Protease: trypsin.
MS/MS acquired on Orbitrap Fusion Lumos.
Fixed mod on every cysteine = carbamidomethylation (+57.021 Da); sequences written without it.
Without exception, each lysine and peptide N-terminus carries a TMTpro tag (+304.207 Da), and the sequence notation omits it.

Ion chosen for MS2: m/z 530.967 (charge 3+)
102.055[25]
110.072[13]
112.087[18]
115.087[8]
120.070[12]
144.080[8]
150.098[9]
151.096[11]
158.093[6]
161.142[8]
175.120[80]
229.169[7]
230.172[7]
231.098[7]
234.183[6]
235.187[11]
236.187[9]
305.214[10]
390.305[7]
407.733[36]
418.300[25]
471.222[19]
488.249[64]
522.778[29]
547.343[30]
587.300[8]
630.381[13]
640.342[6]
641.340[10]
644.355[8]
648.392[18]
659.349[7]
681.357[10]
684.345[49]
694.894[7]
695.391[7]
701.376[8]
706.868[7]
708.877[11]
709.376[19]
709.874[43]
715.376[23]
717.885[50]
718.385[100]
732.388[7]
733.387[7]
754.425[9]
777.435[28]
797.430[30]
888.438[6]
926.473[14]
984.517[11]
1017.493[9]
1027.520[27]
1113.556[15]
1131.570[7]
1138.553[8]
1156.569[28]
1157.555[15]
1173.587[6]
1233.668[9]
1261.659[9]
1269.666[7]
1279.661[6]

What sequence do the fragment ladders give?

The precursor has m/z 530.967 and charge 3+, which gives a neutral mass of 1589.879 Da.

y series, C-terminal residue first, counted from water plus a proton (19.018):
y1 175.120: +156.102 = R
y? 488.249: +313.129 = unidentified residues
y? 644.355: +156.106 = R
y? 701.376: +57.021 = G
y? 1173.587: +472.211 = unidentified residues
Step from the last y ion to MH+: 417.30 = L/I with the terminal +304.21

b series from the N-terminal end, starting value H+ (1.007):
b1 418.300: +417.293 = L/I with the terminal +304.21
b2 547.343: +129.043 = E
b3 648.392: +101.049 = T
b4 777.435: +129.043 = E

Across the two ladders, b 777.435 to the complement of y 701.376: 113.08 = L/I

So far the sequence reads LETELGR(313.129 Da)R, with masses in place of the unread parts. L = Leu or Ile.

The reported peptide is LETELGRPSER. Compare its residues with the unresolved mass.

- PSE: calculated 313.127, observed 313.129
Peptide mass: 1589.870 Da (calculated).

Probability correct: 99%
Ion assignments: 102.055 immonium E | 112.087 immonium R-NH3 | 158.093 y1-NH3+ | 175.120 y1+ | 231.098 int ET | 305.214 whole tag | 390.305 a1+ | 407.733 y7++ | 418.300 b1+ | 471.222 y4-NH3+ | 488.249 y4+ | 522.778 y9++ | 547.343 b2+ | 587.300 y10++ | 630.381 b3-H2O+ | 644.355 y5+ | 648.392 b3+ | 684.345 y6-NH3+ | 701.376 y6+ | 777.435 b4+ | 797.430 y7-NH3+ | 926.473 y8-NH3+ | 1027.520 y9-NH3+ | 1156.569 y10-NH3+ | 1173.587 y10+